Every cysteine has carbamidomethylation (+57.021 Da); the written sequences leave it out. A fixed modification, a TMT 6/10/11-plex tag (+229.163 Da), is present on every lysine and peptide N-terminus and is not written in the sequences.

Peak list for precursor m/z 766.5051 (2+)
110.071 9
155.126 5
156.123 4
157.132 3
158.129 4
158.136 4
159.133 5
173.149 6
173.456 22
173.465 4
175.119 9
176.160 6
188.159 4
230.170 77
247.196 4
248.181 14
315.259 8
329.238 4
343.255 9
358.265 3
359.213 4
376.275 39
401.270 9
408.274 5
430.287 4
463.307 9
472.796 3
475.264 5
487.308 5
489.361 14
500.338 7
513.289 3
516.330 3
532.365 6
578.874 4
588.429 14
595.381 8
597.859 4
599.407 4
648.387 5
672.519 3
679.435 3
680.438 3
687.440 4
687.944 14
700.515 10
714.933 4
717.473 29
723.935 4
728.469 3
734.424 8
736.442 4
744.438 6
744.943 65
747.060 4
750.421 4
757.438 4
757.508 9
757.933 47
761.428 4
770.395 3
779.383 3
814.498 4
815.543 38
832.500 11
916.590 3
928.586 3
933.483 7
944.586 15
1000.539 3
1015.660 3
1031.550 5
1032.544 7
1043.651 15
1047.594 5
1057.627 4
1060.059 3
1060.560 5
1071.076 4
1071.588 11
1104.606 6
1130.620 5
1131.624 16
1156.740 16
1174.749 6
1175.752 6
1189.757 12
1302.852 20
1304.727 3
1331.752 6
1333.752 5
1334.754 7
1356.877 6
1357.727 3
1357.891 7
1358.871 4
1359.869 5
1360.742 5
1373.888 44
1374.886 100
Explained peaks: 376.275 y1, 489.361 y2, 588.429 y3, 717.473 y4, 832.500 y5, 1189.757 y6, 595.381 y6(2+), 343.255 b1, 700.515 b2, 815.543 b3, 944.586 b4, 472.796 b4(2+), 1043.651 b5, 1156.740 b6, 578.874 b6(2+), 358.265 y1-18, 315.259 a1, 672.519 a2, 916.590 a4, 1015.660 a5, 757.508 p-18(2+), 230.170 cleaved tag
Matches:
#1 LKDEVLK | high, 99%
PTMs: only the fixed ones; Chemical formula: C62[13C]12H129N12[15N]3O18; Monoisotopic mass: 1530.9954 Da; Intensity explained: 34%; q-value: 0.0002; Observed mass: 1530.996 Da

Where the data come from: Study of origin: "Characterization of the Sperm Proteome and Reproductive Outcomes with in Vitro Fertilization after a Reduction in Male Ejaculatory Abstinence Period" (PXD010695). Organism: Homo sapiens. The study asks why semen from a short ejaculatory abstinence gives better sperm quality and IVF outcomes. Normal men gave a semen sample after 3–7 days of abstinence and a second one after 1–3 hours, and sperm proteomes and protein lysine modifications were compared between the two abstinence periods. Experimental condition: material: sperm from semen; clinical group: normal. Protease for the digest: trypsin. Tandem mass spectra were obtained on Orbitrap Fusion by means of HCD fragmentation.